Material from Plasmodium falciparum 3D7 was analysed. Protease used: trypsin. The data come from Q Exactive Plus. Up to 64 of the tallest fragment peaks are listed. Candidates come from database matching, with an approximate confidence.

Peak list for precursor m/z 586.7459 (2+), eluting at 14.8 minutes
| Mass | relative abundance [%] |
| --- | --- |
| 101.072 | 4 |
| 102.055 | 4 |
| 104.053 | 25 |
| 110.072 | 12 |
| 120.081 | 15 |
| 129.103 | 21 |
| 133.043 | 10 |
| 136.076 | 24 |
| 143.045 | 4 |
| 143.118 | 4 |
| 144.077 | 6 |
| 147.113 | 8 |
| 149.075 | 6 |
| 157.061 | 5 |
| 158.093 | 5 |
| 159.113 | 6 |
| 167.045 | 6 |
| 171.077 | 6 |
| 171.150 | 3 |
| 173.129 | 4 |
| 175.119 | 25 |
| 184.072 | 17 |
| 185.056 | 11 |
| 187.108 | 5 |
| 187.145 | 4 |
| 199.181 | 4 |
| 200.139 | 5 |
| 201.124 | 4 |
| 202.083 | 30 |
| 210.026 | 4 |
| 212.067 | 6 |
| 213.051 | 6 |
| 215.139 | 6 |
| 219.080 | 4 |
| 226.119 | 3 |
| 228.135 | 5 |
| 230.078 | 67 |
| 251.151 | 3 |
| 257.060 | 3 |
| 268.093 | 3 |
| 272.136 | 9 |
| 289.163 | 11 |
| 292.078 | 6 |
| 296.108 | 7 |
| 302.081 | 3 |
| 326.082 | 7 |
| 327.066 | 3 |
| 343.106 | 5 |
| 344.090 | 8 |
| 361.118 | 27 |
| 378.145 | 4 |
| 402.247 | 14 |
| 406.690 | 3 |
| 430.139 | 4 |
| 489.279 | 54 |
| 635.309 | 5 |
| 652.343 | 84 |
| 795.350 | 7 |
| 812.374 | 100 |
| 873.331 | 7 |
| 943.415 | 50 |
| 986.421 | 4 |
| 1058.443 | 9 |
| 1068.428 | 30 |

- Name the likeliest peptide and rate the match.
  {"NDMC(cam)YSLNR": 0.99}

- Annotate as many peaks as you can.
  104.053 (imm. M), 133.043 (imm. C(cam)), 136.076 (imm. Y), 158.093 (y_1-NH3), 173.129 (SL-CO internal), 175.119 (y_1), 200.139 (LN-CO internal), 201.124 (SL internal), 202.083 (a_2), 212.067 (b_2-H2O), 213.051 (b_2-NH3), 228.135 (LN internal), 230.078 (b_2), 272.136 (y_2-NH3), 289.163 (y_2), 292.078 (MC(cam) internal), 343.106 (b_3-H2O), 344.090 (b_3-NH3), 361.118 (b_3), 402.247 (y_3), 406.690 (y_6++), 489.279 (y_4), 652.343 (y_5), 795.350 (y_6-NH3), 812.374 (y_6), 943.415 (y_7), 1058.443 (y_8)